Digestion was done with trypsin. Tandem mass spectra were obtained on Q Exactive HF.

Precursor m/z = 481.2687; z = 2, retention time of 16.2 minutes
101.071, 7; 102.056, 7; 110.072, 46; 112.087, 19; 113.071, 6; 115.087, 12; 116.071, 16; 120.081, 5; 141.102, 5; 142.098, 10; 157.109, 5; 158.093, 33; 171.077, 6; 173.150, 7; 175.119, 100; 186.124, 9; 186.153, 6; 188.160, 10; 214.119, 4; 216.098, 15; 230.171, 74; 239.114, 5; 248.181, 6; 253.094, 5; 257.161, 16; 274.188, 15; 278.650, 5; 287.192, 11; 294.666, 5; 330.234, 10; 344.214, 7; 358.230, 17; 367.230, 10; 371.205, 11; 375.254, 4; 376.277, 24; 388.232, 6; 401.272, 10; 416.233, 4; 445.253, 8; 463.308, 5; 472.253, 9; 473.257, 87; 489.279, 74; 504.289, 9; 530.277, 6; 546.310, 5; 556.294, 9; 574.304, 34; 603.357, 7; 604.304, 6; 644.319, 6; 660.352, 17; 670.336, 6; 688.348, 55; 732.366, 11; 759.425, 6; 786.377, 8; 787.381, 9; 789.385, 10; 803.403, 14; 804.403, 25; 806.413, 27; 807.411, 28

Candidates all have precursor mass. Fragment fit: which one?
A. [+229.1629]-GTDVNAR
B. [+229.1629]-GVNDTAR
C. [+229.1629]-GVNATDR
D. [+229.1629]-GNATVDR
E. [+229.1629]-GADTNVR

It is E, [+229.1629]-GADTNVR. b and y ions that find a matching peak: 4 for A, 2 for B, 2 for C, 2 for D and 10 for E.

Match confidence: firm, 99%
Interpreted peaks: 112.087 [R-NH3 immonium], 157.109 [y1-H2O], 158.093 [y1-NH3], 175.119 [y1], 186.124 [internal-NV-CO], 214.119 [internal-NV], 216.098 [internal-TN], 230.171 [cleaved tag], 257.161 [y2-NH3], 274.188 [y2], 287.192 [b1], 330.234 [a2], 358.230 [b2], 371.205 [y3-NH3], 388.232 [y3], 473.257 [b3], 489.279 [y4], 546.310 [a4], 556.294 [b4-H2O], 574.304 [b4], 604.304 [y5], 660.352 [a5], 670.336 [b5-H2O], 688.348 [b5]